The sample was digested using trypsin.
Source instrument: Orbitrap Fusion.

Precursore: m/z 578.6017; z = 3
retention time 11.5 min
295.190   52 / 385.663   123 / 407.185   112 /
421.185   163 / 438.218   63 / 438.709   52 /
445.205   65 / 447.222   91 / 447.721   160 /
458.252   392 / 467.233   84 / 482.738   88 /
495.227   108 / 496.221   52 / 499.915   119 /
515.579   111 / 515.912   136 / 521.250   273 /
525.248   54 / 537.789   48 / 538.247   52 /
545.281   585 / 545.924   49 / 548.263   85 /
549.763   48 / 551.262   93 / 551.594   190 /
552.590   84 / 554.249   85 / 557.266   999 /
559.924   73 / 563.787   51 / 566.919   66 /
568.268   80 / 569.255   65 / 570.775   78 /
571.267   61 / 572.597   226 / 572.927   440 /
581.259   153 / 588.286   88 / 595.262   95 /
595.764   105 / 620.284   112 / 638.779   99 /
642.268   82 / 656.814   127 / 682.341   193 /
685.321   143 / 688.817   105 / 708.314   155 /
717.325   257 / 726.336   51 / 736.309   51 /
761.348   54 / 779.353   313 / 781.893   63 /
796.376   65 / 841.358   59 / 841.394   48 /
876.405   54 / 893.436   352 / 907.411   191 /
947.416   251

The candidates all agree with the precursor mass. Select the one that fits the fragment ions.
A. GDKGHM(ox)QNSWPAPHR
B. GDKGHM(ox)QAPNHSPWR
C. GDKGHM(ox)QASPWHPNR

B fits best. Ion types: b and y; matched: 7 for A, 17 for B and 11 for C.

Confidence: 99%
Fragment matches: {"557.266": "precursor-CH4SO(3+)", "545.281": "y4", "572.927": "precursor-NH3(3+)", "458.252": "y3", "893.436": "y7", "779.353": "y6-NH3", "521.250": "y13(3+)", "717.325": "y12(2+)", "572.597": "precursor-H2O(3+)", "682.341": "y5", "421.185": "b8(2+)", "708.314": "y12-H2O(2+)", "656.814": "y11-CH4SO(2+)", "385.663": "b7(2+)", "620.284": "y10(2+)", "495.227": "b5", "688.817": "y11(2+)", "595.764": "b11(2+) 13C", "638.779": "b12(2+)", "595.262": "b11(2+)", "447.222": "y7(2+)", "482.738": "y8(2+)", "588.286": "y10-CH4SO(2+)", "467.233": "a5", "642.268": "b6", "796.376": "y6", "438.218": "y7-H2O(2+)", "841.358": "b8", "876.405": "y7-NH3", "438.709": "y7-NH3(2+)", "538.247": "y9-NH3(2+)"}